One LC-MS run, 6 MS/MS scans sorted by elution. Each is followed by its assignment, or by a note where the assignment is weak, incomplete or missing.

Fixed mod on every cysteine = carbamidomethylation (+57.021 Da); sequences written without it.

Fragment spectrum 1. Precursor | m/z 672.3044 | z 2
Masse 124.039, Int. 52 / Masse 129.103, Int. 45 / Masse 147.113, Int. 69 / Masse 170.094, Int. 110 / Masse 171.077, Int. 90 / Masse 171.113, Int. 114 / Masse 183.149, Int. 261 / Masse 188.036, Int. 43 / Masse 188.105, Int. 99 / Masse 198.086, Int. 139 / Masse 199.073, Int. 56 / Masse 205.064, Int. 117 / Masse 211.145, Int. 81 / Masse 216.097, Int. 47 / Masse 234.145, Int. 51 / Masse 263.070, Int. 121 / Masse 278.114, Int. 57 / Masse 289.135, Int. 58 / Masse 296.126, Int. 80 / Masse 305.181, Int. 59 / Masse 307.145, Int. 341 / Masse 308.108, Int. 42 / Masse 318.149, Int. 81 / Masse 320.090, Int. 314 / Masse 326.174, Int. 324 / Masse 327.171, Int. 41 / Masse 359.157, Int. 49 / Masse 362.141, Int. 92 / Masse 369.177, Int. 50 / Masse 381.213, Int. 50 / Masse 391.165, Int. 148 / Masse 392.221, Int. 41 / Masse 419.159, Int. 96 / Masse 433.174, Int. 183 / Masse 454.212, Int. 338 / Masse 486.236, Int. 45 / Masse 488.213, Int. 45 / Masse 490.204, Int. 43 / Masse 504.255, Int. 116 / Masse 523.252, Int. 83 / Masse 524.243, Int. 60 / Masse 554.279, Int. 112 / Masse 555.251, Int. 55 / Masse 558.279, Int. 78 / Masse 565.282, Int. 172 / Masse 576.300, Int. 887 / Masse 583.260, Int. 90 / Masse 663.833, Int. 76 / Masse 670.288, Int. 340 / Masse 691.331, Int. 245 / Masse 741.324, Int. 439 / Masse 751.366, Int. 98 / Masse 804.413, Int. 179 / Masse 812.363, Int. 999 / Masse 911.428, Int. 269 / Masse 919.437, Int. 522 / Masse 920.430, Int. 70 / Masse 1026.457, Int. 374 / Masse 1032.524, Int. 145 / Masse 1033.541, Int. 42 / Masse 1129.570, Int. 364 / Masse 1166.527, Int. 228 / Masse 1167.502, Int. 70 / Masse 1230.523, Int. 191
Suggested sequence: IGM[Oxidation]DVAASEFCK
Estimated probability: 99%
Annotation: 129.103 (y1-H2O) | 147.113 (y1) | 171.113 (b2) | 289.135 (y2-H2O) | 307.145 (y2) | 318.149 (b3) | 320.090 (internal GM[Oxidation]D) | 359.157 (internal AASE) | 362.141 (internal M[Oxidation]DV) | 369.177 (b4-CH4SO) | 419.159 (internal GM[Oxidation]DV) | 433.174 (b4) | 454.212 (y3) | 583.260 (y4) | 670.288 (y5) | 741.324 (y6) | 812.363 (y7) | 911.428 (y8) | 1026.457 (y9) | 1230.523 (y11)

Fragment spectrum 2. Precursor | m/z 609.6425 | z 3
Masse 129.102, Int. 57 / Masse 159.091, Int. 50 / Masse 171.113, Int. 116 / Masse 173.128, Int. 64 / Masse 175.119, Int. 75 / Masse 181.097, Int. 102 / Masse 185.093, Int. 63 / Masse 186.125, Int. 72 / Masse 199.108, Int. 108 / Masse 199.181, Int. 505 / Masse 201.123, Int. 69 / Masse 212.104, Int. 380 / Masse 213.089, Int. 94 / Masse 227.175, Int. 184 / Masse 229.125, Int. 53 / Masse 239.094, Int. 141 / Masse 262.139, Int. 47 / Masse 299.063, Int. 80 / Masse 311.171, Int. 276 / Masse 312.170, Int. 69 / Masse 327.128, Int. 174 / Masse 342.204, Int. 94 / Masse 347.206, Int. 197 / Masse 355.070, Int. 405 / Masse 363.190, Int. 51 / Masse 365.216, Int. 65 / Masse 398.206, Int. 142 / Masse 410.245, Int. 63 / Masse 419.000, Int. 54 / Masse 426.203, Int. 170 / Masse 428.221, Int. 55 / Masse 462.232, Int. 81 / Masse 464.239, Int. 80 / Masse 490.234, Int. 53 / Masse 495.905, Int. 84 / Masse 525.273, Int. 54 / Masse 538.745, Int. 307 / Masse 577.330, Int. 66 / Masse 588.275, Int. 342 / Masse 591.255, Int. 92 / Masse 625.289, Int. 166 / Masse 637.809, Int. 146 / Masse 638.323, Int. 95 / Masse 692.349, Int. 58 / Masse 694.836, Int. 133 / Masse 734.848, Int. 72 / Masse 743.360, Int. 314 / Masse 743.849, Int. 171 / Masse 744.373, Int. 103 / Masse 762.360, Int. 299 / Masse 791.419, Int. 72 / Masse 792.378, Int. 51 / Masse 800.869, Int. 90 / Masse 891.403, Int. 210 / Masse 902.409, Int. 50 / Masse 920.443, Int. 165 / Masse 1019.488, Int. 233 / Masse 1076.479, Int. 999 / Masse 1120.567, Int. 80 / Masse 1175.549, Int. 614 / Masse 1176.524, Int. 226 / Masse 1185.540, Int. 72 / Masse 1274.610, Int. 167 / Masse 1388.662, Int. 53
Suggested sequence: ILDPNVVGQEHYDTAR
Estimated probability: 99%
Annotation: 175.119 (y1) | 185.093 (internal DP-CO) | 199.181 (a2) | 212.104 (internal PN) | 213.089 (internal DP) | 227.175 (b2) | 229.125 (y2-NH3) | 311.171 (internal PNV) | 327.128 (internal DPN) | 342.204 (b3) | 347.206 (y3) | 426.203 (internal DPNV) | 462.232 (y4) | 538.745 (y9++) | 588.275 (y10++) | 625.289 (y5) | 637.809 (y11++) | 694.836 (y12++) | 734.848 (y13-NH3++) | 743.360 (y13++) | 762.360 (y6) | 791.419 (b8-NH3) | 800.869 (y14++) | 891.403 (y7) | 1076.479 (y9) | 1175.549 (y10) | 1274.610 (y11) | 1388.662 (y12)

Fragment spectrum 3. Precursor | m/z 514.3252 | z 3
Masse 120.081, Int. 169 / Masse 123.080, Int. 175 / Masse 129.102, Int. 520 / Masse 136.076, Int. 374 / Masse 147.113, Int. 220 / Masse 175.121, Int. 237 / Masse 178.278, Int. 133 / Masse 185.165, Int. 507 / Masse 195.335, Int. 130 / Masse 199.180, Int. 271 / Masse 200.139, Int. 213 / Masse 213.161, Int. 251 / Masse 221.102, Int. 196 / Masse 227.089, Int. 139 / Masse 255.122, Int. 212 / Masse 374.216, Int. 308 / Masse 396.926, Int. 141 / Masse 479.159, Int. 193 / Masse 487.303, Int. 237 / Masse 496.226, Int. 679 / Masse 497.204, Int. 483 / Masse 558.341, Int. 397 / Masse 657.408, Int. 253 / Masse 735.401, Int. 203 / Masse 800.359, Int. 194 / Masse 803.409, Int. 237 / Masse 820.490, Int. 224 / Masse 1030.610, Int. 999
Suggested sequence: IVVAKPLYVALAQR
Estimated probability: 99%
Annotation: 136.076 (imm Y) | 175.121 (y1) | 185.165 (a2) | 200.139 (internal AK) | 213.161 (b2) | 374.216 (y3) | 487.303 (y4) | 558.341 (y5) | 657.408 (y6) | 1030.610 (y9)

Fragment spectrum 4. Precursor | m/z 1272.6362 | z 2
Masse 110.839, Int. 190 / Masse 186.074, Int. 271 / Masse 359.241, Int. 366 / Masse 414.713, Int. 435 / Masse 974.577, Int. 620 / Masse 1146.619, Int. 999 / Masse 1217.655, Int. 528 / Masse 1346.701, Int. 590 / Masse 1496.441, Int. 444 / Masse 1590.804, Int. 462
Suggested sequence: LVQDVANNTNEEAGDGTTAATILAR
Estimated probability: 60%
Annotation: 359.241 (y3) | 974.577 (y10) | 1146.619 (y12) | 1217.655 (y13) | 1346.701 (y14)

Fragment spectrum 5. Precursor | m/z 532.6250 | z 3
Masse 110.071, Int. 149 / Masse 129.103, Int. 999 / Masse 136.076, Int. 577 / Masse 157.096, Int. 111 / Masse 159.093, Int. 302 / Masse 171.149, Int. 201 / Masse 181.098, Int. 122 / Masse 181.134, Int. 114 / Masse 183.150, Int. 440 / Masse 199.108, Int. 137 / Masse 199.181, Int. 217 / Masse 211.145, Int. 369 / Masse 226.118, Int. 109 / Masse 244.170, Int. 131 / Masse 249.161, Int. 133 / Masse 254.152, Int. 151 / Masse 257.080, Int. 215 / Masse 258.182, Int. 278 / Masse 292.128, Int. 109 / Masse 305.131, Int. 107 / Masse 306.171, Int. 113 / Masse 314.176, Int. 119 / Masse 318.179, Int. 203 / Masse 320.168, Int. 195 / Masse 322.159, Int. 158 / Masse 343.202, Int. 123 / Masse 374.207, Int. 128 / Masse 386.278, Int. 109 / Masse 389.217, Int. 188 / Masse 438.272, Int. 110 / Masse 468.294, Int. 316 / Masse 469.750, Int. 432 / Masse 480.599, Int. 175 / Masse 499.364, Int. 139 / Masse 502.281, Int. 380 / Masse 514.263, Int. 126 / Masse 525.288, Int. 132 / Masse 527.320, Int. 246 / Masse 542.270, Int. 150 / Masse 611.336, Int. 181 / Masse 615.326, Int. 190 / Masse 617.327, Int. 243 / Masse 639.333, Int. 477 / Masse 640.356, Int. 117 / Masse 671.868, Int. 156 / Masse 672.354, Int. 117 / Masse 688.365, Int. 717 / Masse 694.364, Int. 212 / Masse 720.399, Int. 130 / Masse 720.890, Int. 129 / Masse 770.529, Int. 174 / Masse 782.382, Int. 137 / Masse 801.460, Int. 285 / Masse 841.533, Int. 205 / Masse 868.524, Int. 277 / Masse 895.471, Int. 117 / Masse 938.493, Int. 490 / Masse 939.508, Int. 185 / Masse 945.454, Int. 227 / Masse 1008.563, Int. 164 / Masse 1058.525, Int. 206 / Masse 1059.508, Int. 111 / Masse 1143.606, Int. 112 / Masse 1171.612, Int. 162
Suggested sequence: GVPLYQHIADLAGNK
Estimated probability: 99%
Annotation: 110.071 (imm H) | 129.103 (a2) | 136.076 (imm Y) | 157.096 (b2) | 254.152 (b3) | 318.179 (y3) | 374.207 (internal PLY) | 389.217 (y4) | 469.750 (y9++) | 480.599 (y13+++) | 615.326 (y11++) | 617.327 (y6) | 639.333 (internal PLYQH) | 640.356 (b6-H2O) | 671.868 (y12++) | 688.365 (y7) | 720.399 (y13++) | 801.460 (y8) | 938.493 (y9)

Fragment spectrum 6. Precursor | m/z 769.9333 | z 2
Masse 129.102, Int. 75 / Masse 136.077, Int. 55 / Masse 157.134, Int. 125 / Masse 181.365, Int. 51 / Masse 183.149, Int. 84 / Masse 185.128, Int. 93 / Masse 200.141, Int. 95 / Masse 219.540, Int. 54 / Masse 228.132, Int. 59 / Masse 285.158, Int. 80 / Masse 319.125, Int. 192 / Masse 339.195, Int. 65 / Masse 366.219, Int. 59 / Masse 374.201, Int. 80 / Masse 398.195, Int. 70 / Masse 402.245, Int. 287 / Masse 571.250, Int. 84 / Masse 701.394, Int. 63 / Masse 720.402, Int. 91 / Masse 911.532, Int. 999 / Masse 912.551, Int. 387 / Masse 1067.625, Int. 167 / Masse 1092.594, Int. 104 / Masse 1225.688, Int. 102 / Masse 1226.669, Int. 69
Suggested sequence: ALEGTGVPLIADGGLR
Estimated probability: 90%
Annotation: 157.134 (a2) | 185.128 (b2) | 402.245 (y4) | 701.394 (y7) | 911.532 (y9) | 1067.625 (y11) | 1225.688 (y13)

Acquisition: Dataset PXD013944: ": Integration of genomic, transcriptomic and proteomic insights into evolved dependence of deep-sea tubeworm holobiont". Sample details: organism: Paraescarpia echinospica with endosymbiont; material: trophosome; setting: deep-sea cold seep. The protease here was trypsin. The instrument in this experiment was LTQ Orbitrap.